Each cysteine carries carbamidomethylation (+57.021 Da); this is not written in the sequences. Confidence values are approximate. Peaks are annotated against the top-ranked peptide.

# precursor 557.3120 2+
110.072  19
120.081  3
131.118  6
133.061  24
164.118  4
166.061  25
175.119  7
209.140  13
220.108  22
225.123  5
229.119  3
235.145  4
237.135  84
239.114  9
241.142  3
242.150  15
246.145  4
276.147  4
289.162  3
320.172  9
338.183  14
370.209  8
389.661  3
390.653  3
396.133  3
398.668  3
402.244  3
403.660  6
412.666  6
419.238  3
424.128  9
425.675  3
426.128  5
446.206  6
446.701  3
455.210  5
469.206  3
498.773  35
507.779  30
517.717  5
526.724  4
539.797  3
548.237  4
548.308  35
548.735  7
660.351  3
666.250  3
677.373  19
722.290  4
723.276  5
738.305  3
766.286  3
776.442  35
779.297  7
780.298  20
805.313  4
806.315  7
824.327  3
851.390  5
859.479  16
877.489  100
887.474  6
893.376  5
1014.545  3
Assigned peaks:
m/z 110.07: imm(H)
m/z 120.08: imm(F)
m/z 175.12: y1+
m/z 209.14: a2+
m/z 237.14: b2+
m/z 239.11: internal HT
m/z 289.16: y2+
m/z 320.17: b3-H2O+
m/z 338.18: b3+
m/z 402.24: y3+
m/z 419.24: b4-H2O+
m/z 498.77: y8-H2O++
m/z 507.78: y8++
m/z 548.31: prec-H2O++
m/z 660.35: y5-NH3+
m/z 677.37: y5+
m/z 776.44: y6+
m/z 859.48: y7-H2O+
m/z 877.49: y7+
m/z 1014.55: y8+
Proposed peptide: VHTVQFLNR (confident)
Modifications: none
Chemical formula: C50H80N16O13
Theoretical neutral mass: 1112.6091 Da
Cleavages seen: 7 of 8
From protein: WASH complex subunit 3 (WASHC3, Q9Y3C0)
Residues: 35-43
Species: Homo sapiens
Precursor neutral mass: 1112.609 Da
Residues whose order the peaks leave open: Q5-F6

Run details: The material is from Homo sapiens. Fragmentation technique: HCD.